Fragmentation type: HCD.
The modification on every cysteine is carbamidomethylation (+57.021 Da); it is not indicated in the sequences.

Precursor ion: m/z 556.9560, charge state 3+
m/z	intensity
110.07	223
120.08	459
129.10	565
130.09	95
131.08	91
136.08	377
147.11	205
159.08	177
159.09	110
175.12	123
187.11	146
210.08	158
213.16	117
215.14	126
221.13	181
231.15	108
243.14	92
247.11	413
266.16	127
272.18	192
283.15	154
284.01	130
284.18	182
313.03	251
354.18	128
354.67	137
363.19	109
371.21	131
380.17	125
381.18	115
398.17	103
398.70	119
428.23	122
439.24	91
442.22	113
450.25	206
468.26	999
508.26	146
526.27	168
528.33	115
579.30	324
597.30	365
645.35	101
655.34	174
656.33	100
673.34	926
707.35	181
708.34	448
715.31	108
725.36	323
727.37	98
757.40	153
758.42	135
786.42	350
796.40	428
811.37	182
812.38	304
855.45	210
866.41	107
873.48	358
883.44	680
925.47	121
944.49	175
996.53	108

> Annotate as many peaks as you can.
y1 +K = 147.11 | y2 +H = 284.18 | y3 +S = 371.21 | y4 +P = 468.26 | y5 +E = 597.30 | y6 +Q = 725.36 | y6++ = 363.19 | y7 +A = 796.40 | y7++ = 398.70 | y8 +S = 883.44 | y8++ = 442.22 | y9 +L = 996.53 | b3 +KFY = 439.24 | b4 +S = 526.27 | b5 +F = 673.34 | b6 +L = 786.42 | b8 +SA = 944.49 | y1-H2O = 129.10 | y1-NH3 = 130.09 | y2-H2O = 266.16 | y3-NH3 = 354.18 | y4-H2O = 450.25 | y5-H2O = 579.30 | y6-H2O = 707.35 | y6-NH3 = 708.34 | y6-NH3++ = 354.67 | y8-NH3 = 866.41 | b4-H2O = 508.26 | b7-H2O = 855.45 | b7-H2O++ = 428.23 | a5 = 645.35 | SA-CO internal = 131.08 | SA internal = 159.08 | FYS-H2O internal = 380.17 | FYS internal = 398.17 | H immonium = 110.07 | F immonium = 120.08 | Y immonium = 136.08

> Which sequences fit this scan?
KFYSFLSAQEPSHK (99%)

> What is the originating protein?
Protein phosphatase 1E (PPM1E, Q8WY54), residues 686 to 699.

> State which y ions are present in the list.
y1, y2, y3, y4, y5, y6, y7, y8 and y9.

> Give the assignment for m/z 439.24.
The identity of the m/z 439.24 peak is b3: the first 3 residues (KFY), charge 1+.

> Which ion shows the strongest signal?
You are looking at y4 at m/z 468.26, which corresponds to the last 4 residues (PSHK), charge 1+.